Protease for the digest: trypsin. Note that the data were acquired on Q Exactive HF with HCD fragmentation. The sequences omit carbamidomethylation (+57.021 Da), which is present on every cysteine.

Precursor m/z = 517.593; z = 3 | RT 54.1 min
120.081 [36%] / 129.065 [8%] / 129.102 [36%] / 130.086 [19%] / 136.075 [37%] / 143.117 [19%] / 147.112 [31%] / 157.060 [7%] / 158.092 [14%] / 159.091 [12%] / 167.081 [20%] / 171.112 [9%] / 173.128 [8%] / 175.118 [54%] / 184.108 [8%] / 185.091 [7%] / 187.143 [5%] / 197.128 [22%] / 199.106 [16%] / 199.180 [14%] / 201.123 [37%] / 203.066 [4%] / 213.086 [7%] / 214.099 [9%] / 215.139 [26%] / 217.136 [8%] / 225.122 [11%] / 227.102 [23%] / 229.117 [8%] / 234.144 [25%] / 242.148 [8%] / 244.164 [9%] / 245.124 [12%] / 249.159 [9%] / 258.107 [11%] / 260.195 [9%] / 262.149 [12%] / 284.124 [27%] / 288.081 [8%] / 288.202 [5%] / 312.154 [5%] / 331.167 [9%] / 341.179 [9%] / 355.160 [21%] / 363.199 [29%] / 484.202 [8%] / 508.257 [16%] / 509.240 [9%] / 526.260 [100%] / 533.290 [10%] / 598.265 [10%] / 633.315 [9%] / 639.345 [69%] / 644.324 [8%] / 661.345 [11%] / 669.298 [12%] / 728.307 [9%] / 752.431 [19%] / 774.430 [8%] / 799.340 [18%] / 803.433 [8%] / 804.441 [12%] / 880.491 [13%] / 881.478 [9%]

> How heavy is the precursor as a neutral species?
It is 1549.757 Da, since (m/z − 1.00728) × 3 gives that value.

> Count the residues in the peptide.
It has 14 residues.

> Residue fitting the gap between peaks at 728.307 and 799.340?
The step is 71.033; alanine (A) has residue mass 71.037 and matches it.

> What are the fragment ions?
y1 +R at 175.118, y2 +S at 262.149, y3 +T at 363.199, y4 +Y at 526.260, y5 +I at 639.345, y6 +I at 752.431, y8 +GA at 880.491, b7 at 728.307, b8 +A at 799.340, y1-NH3 at 158.092, y2-NH3 at 245.124, y4-H2O at 508.257, y4-NH3 at 509.240, b2-H2O at 225.122, b3-H2O at 312.154, a2 at 215.139, internal GA at 129.065, internal LS-CO at 173.128, internal DP-CO at 185.091, internal PE-CO at 199.106, internal LS at 201.123, internal SD at 203.066, internal DP at 213.086, internal PE at 227.102, internal GAI at 242.148, internal EGA at 258.107, internal PEG at 284.124, internal PEGA at 355.160, imm(Y) at 136.075

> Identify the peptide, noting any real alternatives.
1. ELSDPEGAIIYTSR, very strong

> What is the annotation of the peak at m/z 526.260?
The peak at m/z 526.260 is assigned to y4, which represents the last 4 residues (YTSR), charge 1+.